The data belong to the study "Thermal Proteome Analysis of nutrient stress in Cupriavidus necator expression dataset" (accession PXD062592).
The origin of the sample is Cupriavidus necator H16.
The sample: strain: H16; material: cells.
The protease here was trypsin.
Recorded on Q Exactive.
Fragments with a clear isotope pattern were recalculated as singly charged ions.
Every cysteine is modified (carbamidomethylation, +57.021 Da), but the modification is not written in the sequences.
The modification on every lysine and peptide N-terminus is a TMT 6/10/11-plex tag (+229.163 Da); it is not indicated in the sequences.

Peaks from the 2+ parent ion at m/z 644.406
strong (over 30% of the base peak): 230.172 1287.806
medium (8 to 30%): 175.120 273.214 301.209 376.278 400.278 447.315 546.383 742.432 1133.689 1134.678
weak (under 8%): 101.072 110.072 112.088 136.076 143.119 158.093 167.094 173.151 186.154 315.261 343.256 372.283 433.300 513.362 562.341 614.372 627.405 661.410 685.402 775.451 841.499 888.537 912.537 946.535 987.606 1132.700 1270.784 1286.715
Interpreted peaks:
376.278 → y1
447.315 → y2
546.383 → y3
661.410 → y4
775.451 → y5
888.537 → y6
987.606 → y7
301.209 → b1
400.278 → b2
513.362 → b3
627.405 → b4
742.432 → b5
841.499 → b6
912.537 → b7
273.214 → a1
372.283 → a2
1287.806 → precursor
230.172 → tag ion
Assignment: AVLNDVAK
Conf.: 0.99
Lower-ranked matches: -
Mods: only the fixed ones
Formula: C52[13C]8H104N12[15N]2O16
Bond coverage: 7 of 7
From protein: Chaperone protein ClpB (clpB1, Q0K9H5)
Position in protein: 260-267
Organism: Cupriavidus necator
Observed mass: 1286.797 Da
Residues whose order the peaks leave open: none